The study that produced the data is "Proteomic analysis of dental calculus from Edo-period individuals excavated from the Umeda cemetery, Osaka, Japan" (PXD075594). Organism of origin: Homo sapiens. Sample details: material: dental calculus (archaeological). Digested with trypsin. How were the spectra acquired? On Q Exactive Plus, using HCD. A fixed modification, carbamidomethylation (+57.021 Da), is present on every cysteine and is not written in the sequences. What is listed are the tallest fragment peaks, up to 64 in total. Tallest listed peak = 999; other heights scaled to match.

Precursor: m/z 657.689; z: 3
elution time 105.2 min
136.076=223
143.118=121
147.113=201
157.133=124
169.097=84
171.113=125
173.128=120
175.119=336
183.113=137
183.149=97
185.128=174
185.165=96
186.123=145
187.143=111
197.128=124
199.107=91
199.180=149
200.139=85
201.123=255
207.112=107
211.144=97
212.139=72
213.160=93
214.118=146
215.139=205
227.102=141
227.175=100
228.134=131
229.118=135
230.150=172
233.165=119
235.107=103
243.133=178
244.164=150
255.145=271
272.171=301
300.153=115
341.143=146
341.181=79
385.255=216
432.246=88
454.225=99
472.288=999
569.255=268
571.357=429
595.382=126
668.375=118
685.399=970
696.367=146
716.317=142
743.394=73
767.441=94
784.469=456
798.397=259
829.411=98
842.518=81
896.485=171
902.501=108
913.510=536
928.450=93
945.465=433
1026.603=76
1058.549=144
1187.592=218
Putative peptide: TKPENLDFIEVNVSLPR (prob. 99%)
Calculated mass: 1970.0473 Da; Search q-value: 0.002; Protein: Leukocyte elastase inhibitor (SERPINB1, P30740); Species: Homo sapiens; Precursor neutral mass: 1970.045 Da; Residues whose order the peaks leave open: T1-K2, P3-D7
Peak assignments:
y4: 472.288
y6: 685.399
y8: 913.510
y7: 784.469
b8: 945.465
y5: 571.357
y1: 175.119
y2: 272.171
y2-NH3: 255.145
PENLD internal: 569.255
b7: 798.397
SL internal: 201.123
b10: 1187.592
y3: 385.255
IE-CO internal: 215.139
IE internal: 243.133
b2: 230.150
y8-NH3: 896.485
PEN internal: 341.143
VN internal: 214.118
VN-CO internal: 186.123
b9: 1058.549
PE internal: 227.102
SL-H2O internal: 183.113
LD internal: 229.118
y4-NH3++: 228.134
SL-CO internal: 173.128
y6-NH3: 668.375
LP-CO internal: 183.149
LP internal: 211.144
y7-NH3: 767.441
PE-CO internal: 199.107
y9: 1026.603
b2-H2O: 212.139